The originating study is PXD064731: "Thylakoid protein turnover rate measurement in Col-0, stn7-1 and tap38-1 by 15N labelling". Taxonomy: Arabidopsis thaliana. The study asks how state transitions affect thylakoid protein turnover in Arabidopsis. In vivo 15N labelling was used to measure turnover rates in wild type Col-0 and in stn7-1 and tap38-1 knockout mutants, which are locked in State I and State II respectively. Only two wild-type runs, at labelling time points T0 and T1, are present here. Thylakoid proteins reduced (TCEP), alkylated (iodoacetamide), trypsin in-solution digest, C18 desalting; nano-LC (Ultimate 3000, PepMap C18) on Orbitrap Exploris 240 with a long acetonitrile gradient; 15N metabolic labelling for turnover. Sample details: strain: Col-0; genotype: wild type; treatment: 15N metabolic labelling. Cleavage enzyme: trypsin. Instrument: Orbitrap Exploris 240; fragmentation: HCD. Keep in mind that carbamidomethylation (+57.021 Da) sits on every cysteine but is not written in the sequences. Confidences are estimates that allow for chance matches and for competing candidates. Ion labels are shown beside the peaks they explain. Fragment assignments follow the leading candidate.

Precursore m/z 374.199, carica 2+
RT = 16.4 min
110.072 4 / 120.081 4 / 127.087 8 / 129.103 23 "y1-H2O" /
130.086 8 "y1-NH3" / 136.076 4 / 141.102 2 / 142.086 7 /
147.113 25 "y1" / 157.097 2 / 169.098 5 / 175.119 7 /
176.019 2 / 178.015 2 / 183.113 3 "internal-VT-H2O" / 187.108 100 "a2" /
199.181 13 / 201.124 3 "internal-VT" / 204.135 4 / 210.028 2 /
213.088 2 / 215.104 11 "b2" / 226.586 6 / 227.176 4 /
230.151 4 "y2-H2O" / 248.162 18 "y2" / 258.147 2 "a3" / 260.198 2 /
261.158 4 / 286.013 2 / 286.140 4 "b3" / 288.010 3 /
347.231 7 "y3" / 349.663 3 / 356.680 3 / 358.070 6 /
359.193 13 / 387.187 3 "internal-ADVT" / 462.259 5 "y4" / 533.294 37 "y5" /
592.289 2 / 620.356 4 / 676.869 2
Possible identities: {"DVADVTK": "98%"}
Modifications: none | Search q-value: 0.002 | Measured neutral mass: 746.383 Da | Order taken from the database: D1-V2